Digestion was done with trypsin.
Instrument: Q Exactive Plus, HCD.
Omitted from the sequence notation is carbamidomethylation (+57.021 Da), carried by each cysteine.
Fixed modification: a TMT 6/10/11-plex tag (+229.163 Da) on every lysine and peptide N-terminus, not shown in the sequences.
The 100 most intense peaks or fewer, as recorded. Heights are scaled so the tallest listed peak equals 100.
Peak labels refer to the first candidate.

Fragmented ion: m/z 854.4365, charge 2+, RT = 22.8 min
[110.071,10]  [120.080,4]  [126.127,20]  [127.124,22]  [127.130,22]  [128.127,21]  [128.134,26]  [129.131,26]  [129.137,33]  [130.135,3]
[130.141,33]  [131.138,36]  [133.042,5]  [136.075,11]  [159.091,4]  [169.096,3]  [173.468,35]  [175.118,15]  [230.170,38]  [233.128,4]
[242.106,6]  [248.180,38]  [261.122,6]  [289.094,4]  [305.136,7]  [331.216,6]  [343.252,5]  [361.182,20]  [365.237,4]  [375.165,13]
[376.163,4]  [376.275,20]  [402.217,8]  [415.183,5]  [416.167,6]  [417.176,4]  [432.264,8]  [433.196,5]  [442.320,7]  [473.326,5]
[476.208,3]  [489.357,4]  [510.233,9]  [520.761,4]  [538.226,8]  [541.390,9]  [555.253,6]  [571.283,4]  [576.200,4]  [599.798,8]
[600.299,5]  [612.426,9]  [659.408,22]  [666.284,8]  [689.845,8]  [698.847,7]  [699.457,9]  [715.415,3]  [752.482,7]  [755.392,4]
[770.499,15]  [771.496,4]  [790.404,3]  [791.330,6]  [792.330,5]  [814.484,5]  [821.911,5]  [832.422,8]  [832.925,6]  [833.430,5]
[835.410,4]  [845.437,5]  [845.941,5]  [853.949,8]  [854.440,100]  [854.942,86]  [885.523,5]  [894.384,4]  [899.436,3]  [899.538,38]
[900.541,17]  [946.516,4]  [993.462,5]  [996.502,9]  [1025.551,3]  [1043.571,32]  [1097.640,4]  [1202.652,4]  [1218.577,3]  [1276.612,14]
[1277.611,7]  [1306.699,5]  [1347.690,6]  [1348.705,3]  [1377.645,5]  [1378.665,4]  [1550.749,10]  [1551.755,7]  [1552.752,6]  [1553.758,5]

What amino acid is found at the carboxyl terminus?
The residue is arginine (R).

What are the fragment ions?
175.118: y1 +R, 361.182: y3 +GE, 476.208: y4 +D, 894.384: y8, 993.462: y9 +V, 1276.612: y12 +PSV, 1377.645: y13 +T, 331.216: b1 +T, 432.264: b2 +T, 715.415: b5 +PSV, 814.484: b6 +V, 885.523: b7 +A, 1347.690: b11, 845.437: precursor-H2O++, 854.440: precursor++, 120.080: imm F, 230.170: tag ion, 126.127: tag reporter, 127.124: tag reporter, 127.130: tag reporter, 128.127: tag reporter, 128.134: tag reporter, 129.131: tag reporter, 129.137: tag reporter, 130.135: tag reporter, 130.141: tag reporter, 131.138: tag reporter, 845.941: precursor-H2O++ isotope, 854.942: precursor++ isotope, 1277.611: y12 isotope

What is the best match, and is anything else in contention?
TTPSVVAFAEDGER (very strong, 99%)

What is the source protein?
Iron-sulfur cluster biogenesis chaperone, mitochondrial (CTHT_0033740, G0S5V3, Chaetomium thermophilum), residues 74 to 87.

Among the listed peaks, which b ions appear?
b1, b2, b5, b6, b7 and b11.

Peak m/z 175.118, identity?
m/z 175.118, ion y1, the last residue (R), charge 1+.